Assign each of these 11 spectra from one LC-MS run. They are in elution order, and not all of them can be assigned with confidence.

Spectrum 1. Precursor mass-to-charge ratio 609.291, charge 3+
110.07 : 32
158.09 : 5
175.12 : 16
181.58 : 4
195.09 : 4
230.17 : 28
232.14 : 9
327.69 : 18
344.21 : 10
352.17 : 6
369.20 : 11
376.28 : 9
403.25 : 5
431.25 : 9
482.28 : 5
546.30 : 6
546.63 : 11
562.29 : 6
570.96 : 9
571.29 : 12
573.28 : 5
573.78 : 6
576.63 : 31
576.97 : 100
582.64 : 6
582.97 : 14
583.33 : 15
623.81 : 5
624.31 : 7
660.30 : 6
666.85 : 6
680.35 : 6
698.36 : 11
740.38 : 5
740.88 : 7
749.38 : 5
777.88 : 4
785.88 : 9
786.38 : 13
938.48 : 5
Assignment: (+229.16)-NSC(+57.02)S(+79.97)LTRDTIHGR [high]; alternatively (+229.16)-NS(+79.97)C(+57.02)SLTRDTIHGR [very low]
The fragments leave the site open.
Modifications: a TMT 6/10/11-plex tag on the N-terminus, carbamidomethylation on C3 and phosphorylation on S4 | Backbone bonds with an ion: 8 of 12 | Order not fixed by the main ion series: C3-R7
What each peak is under the best match:
175.12 y1
232.14 y2
369.20 y3
482.28 y4
583.33 y5
698.36 y6
344.21 b1
431.25 b2
158.09 y1-NH3
352.17 y3-NH3
680.35 y6-H2O
938.48 y8-NH3
660.30 b4-H3PO4
573.28 b8-H3PO4 2+
623.81 b9-H3PO4 2+
403.25 a2
576.63 prec-H3PO4 3+
110.07 imm H
230.17 whole tag
573.78 b8-H3PO4 2+ 13C
624.31 b9-H3PO4 2+ 13C

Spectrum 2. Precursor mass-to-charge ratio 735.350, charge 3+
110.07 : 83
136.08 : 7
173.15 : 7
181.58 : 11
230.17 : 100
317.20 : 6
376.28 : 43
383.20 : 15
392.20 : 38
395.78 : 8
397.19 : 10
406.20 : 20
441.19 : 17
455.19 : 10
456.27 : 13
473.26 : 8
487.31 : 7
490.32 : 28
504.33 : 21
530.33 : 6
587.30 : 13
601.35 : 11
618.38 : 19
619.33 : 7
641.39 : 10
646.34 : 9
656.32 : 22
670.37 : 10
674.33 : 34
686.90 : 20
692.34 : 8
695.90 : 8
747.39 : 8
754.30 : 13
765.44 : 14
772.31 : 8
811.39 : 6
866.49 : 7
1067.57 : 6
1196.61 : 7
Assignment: (+229.16)-SSS(+79.97)NSHVESNTFQNK(+229.16) [low]; alternatively (+229.16)-SS(+79.97)SNSHVESNTFQNK(+229.16) [low]
The fragments leave the site open.
What each peak is under the best match:
376.28 y1
490.32 y2
618.38 y3
765.44 y4
866.49 y5
1067.57 y7
1196.61 y8
317.20 b1
772.31 b5
455.19 b6 2+
601.35 y3-NH3
473.26 b3-H3PO4
587.30 b4-H3PO4
674.33 b5-H3PO4
754.30 b5-H2O
811.39 b6-H3PO4
406.20 b6-H3PO4 2+
110.07 imm H
230.17 whole tag

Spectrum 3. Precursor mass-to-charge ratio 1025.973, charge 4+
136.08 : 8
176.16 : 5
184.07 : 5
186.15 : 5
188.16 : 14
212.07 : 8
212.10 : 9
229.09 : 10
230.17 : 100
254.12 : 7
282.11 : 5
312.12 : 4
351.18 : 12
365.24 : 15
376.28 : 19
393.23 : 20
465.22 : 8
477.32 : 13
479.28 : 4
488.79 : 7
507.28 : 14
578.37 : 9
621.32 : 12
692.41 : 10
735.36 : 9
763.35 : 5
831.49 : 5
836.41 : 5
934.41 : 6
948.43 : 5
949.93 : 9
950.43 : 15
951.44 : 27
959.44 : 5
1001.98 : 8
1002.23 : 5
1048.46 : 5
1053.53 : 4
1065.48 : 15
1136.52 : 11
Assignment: (+229.16)-YNNNTDNAPNRNPS(+79.97)DVVNNNESNEEQRNTTK(+229.16) [high]
Modifications: a TMT 6/10/11-plex tag on the N-terminus, phosphorylation on S14 and a TMT 6/10/11-plex tag on K31 | Backbone bonds with an ion: 14 of 30 | Order not fixed by the main ion series: P9-V16, V17-E25, Q26-R27
What each peak is:
376.28 y1
477.32 y2
578.37 y3
692.41 y4
488.79 y6 2+
393.23 b1
507.28 b2
621.32 b3
735.36 b4
836.41 b5
951.44 b6
1065.48 b7
1136.52 b8
1048.46 b16 2+
831.49 y5-NH3
934.41 b6-NH3
949.93 b15-H3PO4 2+
365.24 a1
479.28 a2
212.10 internal PN
229.09 internal NN
136.08 imm Y
230.17 whole tag
950.43 b15-H3PO4 2+ 13C

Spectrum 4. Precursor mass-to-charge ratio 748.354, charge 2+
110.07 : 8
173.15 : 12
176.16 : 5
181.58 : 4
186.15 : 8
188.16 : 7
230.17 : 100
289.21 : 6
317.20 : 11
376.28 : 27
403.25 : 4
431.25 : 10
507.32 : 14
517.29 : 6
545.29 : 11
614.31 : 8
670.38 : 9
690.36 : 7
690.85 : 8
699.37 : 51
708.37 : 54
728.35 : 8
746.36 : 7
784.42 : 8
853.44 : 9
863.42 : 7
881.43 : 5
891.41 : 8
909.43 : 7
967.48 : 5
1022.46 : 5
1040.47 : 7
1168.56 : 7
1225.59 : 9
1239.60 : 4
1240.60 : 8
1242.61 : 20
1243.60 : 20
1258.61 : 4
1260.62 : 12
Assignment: (+229.16)-SNNS(+79.97)NYMK(+229.16) [very high]
Modifications: a TMT 6/10/11-plex tag on the N-terminus, phosphorylation on S4 and a TMT 6/10/11-plex tag on K8 | Backbone bonds with an ion: 7 of 7 | Order not fixed by the main ion series: none
What each peak is:
376.28 y1
507.32 y2
670.38 y3
784.42 y4
317.20 b1
431.25 b2
545.29 b3
853.44 y5-H3PO4
967.48 y6-H3PO4
614.31 b4-H3PO4
728.35 b5-H3PO4
891.41 b6-H3PO4
1022.46 b7-H3PO4
289.21 a1
403.25 a2
517.29 a3
699.37 prec-H3PO4 2+
230.17 whole tag

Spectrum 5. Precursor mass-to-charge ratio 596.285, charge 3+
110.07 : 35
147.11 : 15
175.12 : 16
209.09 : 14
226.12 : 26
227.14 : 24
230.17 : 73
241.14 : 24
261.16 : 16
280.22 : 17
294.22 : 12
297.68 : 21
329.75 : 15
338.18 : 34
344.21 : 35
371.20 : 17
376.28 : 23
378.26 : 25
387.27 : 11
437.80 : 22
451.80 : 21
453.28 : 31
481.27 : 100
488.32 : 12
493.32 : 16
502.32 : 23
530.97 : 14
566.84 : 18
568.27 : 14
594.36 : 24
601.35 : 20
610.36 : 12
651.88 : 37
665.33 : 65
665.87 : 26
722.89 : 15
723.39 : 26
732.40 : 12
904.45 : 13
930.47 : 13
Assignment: (+229.16)-NHLM(+15.99)TS(+79.97)LPTEYR [moderate]; alternatively (+229.16)-NHLM(+15.99)T(+79.97)SLPTEYR [very low]
The fragments leave the site open.
What each peak is under the best match:
175.12 y1
338.18 y2
568.27 y4
665.33 y5
344.21 b1
481.27 b2
241.14 b2 2+
594.36 b3
297.68 b3 2+
371.20 b4 2+
453.28 a2
110.07 imm H
230.17 whole tag

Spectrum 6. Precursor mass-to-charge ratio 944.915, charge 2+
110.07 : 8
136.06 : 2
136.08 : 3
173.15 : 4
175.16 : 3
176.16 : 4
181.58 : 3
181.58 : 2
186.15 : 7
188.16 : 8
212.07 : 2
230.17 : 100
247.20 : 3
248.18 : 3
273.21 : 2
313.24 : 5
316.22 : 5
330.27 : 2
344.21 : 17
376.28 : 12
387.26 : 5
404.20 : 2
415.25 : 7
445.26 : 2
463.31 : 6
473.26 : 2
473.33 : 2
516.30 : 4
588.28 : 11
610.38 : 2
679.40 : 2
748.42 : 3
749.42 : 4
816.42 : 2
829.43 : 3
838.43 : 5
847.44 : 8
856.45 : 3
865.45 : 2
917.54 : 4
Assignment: (+229.16)-NATS(+79.97)NNNSS(+79.97)FSK(+229.16) [low]; alternatively (+229.16)-NATSNNNS(+79.97)S(+79.97)FSK(+229.16) [very low]; alternatively (+229.16)-NATS(+79.97)NNNS(+79.97)SFSK(+229.16) [very low]
The fragments leave the site open.
What each peak is under the best match:
376.28 y1
463.31 y2
610.38 y3
344.21 b1
415.25 b2
516.30 b3
679.40 y4-H3PO4
316.22 a1
387.26 a2
230.17 whole tag

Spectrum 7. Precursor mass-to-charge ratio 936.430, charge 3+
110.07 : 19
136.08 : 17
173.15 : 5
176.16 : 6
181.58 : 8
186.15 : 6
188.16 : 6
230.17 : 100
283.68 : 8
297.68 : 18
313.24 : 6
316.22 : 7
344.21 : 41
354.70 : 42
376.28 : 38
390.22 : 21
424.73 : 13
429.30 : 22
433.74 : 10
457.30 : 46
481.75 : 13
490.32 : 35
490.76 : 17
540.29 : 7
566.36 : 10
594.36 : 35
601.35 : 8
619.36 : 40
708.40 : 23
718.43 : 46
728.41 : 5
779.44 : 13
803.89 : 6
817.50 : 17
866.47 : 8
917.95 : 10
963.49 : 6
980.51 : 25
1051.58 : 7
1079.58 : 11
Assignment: (+229.16)-NIHNASNVYS(+79.97)DGS(+79.97)NQVVENK(+229.16) [moderate]; alternatively (+229.16)-NIHNASNVY(+79.97)S(+79.97)DGSNQVVENK(+229.16) [very low]; alternatively (+229.16)-NIHNASNVY(+79.97)SDGS(+79.97)NQVVENK(+229.16) [very low]
The fragments leave the site open.
What each peak is under the best match:
376.28 y1
490.32 y2
619.36 y3
718.43 y4
817.50 y5
344.21 b1
457.30 b2
594.36 b3
297.68 b3 2+
708.40 b4
354.70 b4 2+
779.44 b5
390.22 b5 2+
866.47 b6
433.74 b6 2+
980.51 b7
490.76 b7 2+
1079.58 b8
540.29 b8 2+
601.35 y3-H2O
424.73 b6-H2O 2+
963.49 b7-NH3
481.75 b7-H2O 2+
316.22 a1
429.30 a2
566.36 a3
1051.58 a8
110.07 imm H
136.08 imm Y
230.17 whole tag

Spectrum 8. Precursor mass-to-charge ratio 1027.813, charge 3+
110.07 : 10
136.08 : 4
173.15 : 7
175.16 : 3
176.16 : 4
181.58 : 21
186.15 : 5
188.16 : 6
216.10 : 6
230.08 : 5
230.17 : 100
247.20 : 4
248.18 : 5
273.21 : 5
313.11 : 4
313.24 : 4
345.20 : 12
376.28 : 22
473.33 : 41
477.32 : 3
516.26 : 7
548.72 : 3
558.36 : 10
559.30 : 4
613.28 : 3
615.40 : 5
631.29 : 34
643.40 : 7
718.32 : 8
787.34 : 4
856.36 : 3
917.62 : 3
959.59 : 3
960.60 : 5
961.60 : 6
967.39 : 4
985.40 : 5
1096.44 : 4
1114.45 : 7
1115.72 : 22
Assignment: (+229.16)-DGNDSS(+79.97)S(+79.97)EELDNTNVPTSK(+229.16)PK(+229.16) [low]; alternatively (+229.16)-DGNDSS(+79.97)SEELDNT(+79.97)NVPTSK(+229.16)PK(+229.16) [very low]; alternatively (+229.16)-DGNDSSS(+79.97)EELDNT(+79.97)NVPTSK(+229.16)PK(+229.16) [very low]
The fragments leave the site open.
What each peak is under the best match:
376.28 y1
473.33 y2
917.62 y4
1115.72 y6
558.36 y6 2+
345.20 b1
516.26 b3
631.29 b4
718.32 b5
613.28 b4-H2O
787.34 b6-H3PO4
643.40 internal PTSK(+229.16)
230.17 whole tag

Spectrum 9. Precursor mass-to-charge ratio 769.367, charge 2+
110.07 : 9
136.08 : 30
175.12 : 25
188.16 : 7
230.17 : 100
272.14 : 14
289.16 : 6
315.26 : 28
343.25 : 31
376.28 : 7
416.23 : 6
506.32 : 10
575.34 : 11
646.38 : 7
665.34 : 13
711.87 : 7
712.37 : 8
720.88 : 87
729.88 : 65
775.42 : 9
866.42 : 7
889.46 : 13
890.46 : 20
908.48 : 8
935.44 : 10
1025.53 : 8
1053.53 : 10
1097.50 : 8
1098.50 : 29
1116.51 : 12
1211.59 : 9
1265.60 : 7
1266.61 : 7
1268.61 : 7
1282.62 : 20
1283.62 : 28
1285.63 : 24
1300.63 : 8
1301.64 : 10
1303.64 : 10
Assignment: (+229.16)-IYS(+79.97)AENYVNR [very high]
Modifications: a TMT 6/10/11-plex tag on the N-terminus and phosphorylation on S3 | Backbone bonds with an ion: 5 of 9 | Order not fixed by the main ion series: S3-E5, N6-V8
What each peak is:
175.12 y1
289.16 y2
665.34 y5
343.25 b1
506.32 b2
272.14 y2-NH3
1097.50 y9-H3PO4
575.34 b3-H3PO4
646.38 b4-H3PO4
775.42 b5-H3PO4
889.46 b6-H3PO4
315.26 a1
136.08 imm Y
230.17 whole tag

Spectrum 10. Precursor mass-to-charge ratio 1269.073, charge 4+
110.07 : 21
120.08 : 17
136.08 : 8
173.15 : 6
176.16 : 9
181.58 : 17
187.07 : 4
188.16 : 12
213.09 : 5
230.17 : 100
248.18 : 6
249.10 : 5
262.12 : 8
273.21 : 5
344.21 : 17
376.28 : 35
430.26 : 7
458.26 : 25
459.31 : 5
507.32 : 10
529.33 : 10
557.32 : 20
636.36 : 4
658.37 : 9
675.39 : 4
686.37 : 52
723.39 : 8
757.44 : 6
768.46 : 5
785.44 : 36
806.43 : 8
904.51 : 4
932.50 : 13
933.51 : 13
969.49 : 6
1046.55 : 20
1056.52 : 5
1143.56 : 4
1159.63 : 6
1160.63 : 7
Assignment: (+229.16)-NNVEVFNIAEGEEC(+57.02)NLK(+229.16)NDDEHVSQQGEES(+79.97)SYM(+15.99)SEMK(+229.16) [very low]; alternatively (+229.16)-NNVEVFNIAEGEEC(+57.02)NLK(+229.16)NDDEHVSQQGEESS(+79.97)YM(+15.99)SEMK(+229.16) [very low]; alternatively (+229.16)-NNVEVFNIAEGEEC(+57.02)NLK(+229.16)NDDEHVS(+79.97)QQGEESSYM(+15.99)SEMK(+229.16) [very low]; alternatively (+229.16)-NNVEVFNIAEGEEC(+57.02)NLK(+229.16)NDDEHVSQQGEESSY(+79.97)M(+15.99)SEMK(+229.16) [very low]
The fragments leave the site open.
What each peak is under the best match:
376.28 y1
507.32 y2
636.36 y3
723.39 y4
344.21 b1
458.26 b2
557.32 b3
686.37 b4
785.44 b5
932.50 b6
1046.55 b7
1159.63 b8
806.43 y5-CH4SO
969.49 y6-CH4SO
1056.52 y7-CH4SO
430.26 a2
529.33 a3
658.37 a4
757.44 a5
904.51 a6
187.07 internal EG
262.12 internal FN
110.07 imm H
120.08 imm F
136.08 imm Y
230.17 whole tag
933.51 b6 13C
1160.63 b8 13C

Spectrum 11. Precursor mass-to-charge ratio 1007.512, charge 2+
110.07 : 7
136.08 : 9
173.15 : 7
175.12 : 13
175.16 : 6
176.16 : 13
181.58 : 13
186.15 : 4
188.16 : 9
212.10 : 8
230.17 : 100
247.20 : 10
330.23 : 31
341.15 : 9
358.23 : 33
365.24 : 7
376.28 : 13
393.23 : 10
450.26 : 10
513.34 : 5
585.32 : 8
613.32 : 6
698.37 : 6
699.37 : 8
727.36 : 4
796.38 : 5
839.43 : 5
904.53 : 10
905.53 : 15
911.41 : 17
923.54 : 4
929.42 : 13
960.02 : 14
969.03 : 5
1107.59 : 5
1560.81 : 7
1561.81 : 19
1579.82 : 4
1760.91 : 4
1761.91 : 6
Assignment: (+229.16)-QPNEISNGS(+79.97)ILYTLR [low]; alternatively (+229.16)-QPNEISNGSILYT(+79.97)LR [very low]; alternatively (+229.16)-QPNEIS(+79.97)NGSILYTLR [very low]
The fragments leave the site open.
What each peak is under the best match:
175.12 y1
358.23 b1
698.37 b4
904.53 y8-H3PO4
330.23 a1
341.15 internal PNE
136.08 imm Y
230.17 whole tag

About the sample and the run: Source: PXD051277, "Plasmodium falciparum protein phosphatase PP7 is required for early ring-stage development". This sample is of Plasmodium falciparum 3D7 origin. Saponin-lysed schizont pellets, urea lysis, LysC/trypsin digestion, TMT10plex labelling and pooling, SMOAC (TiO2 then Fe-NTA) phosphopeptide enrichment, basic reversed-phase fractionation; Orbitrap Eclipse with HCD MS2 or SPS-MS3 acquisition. Protein digestion was performed with trypsin. Recorded with HCD fragmentation (instrument: Orbitrap Eclipse).